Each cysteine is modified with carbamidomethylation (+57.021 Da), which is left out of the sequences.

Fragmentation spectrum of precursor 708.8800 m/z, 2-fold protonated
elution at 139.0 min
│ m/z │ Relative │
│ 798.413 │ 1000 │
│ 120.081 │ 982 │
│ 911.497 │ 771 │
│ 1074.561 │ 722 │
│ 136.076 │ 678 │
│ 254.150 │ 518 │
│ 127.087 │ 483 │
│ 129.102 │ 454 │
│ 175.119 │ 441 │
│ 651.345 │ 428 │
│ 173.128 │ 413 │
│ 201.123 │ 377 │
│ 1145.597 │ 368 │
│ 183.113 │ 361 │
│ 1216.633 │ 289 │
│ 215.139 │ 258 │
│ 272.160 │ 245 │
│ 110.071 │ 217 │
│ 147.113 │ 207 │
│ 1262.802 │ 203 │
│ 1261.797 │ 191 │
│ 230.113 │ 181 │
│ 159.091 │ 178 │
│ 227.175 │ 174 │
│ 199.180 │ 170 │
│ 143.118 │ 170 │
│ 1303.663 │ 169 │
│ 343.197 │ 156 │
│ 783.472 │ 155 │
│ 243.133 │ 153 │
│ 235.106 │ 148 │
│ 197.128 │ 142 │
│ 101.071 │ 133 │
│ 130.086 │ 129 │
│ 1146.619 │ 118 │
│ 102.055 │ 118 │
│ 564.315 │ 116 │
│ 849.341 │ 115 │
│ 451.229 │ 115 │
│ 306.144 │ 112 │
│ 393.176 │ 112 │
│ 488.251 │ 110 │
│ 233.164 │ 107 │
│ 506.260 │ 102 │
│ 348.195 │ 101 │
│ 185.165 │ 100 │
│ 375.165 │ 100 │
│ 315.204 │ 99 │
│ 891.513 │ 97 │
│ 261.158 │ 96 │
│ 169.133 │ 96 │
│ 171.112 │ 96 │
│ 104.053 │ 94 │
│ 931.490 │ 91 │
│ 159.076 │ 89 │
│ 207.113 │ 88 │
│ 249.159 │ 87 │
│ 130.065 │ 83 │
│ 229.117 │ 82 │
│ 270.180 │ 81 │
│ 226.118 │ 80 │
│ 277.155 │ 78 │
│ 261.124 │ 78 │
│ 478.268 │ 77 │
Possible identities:
- LSAAYLFSLFER (confident)
PTMs: none | Formula: C68H101N15O18 | Calculated monoisotopic mass: 1415.7449 Da | Share of listed intensity explained: 67% | Bond coverage: 10 of 11 | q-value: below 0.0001 | Protein: Phosphatidylcholine translocator ABCB4 (Abcb4, P21440) | Protein's organism: Mus musculus | Measured neutral mass: 1415.745 Da
Peak assignments:
imm. E	102.055
imm. F	120.081
imm. Y	136.076
int SA	159.076
a2	173.128
y1	175.119
b2-H2O	183.113
b2	201.123
int AY-CO	207.113
int SAA	230.113
int LF-CO	233.164
int AY	235.106
int YL-CO	249.159
b3-H2O	254.150
int LF	261.158
b3	272.160
int YL	277.155
int AAY	306.144
a4	315.204
b4	343.197
int SAAY	393.176
y3	451.229
a5	478.268
b5-H2O	488.251
b5	506.260
y4	564.315
y5	651.345
y6	798.413
y7	911.497
y8	1074.561
y9	1145.597
y10	1216.633
y11	1303.663

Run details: The sample was prepared from Mus musculus. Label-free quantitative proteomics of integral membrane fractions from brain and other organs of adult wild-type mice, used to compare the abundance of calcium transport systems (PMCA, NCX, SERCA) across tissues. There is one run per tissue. Recorded for this sample: genotype: wild type; material: lung; extract: integral membrane fraction (carbonate-extracted); time: adult. enzyme=trypsin.